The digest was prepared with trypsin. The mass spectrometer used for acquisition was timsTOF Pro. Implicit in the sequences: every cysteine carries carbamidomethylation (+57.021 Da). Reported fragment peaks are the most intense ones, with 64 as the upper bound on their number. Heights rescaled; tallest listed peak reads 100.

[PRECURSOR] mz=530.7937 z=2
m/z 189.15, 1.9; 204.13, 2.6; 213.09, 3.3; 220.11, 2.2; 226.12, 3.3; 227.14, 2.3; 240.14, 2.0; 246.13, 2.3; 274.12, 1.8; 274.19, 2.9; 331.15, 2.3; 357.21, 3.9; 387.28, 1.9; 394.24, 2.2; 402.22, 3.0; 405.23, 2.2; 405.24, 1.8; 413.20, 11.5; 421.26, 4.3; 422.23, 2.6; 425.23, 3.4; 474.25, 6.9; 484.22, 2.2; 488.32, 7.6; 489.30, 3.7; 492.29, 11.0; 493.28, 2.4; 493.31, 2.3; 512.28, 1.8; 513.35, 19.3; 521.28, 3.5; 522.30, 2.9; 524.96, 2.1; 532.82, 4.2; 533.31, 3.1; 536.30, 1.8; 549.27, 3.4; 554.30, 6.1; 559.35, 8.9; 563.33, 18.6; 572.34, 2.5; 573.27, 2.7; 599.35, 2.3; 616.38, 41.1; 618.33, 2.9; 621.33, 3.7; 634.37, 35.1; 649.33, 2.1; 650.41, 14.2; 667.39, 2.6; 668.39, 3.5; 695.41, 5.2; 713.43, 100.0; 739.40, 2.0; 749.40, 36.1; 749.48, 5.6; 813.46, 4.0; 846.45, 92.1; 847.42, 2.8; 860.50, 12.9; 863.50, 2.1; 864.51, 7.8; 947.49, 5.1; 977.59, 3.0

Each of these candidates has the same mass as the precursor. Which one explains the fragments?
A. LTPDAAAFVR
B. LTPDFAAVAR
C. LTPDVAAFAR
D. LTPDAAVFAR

Answer: A, LTPDAAAFVR. b and y ions matched in the spectrum: 9 for A, 5 for B, 5 for C and 7 for D.

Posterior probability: 99%
Peak identities:
274.19,y2
421.26,y3
492.29,y4
563.33,y5
634.37,y6
749.40,y7
846.45,y8
947.49,y9
474.25,y9^2
573.27,int. PDAAAF
Looks chimeric with: LCGVPSLDVHPLKR, charge 3, m/z 530.96; its peaks: b3 331.15, y4 513.35, y5 650.41, y6 749.48, y7 864.51, y8 977.59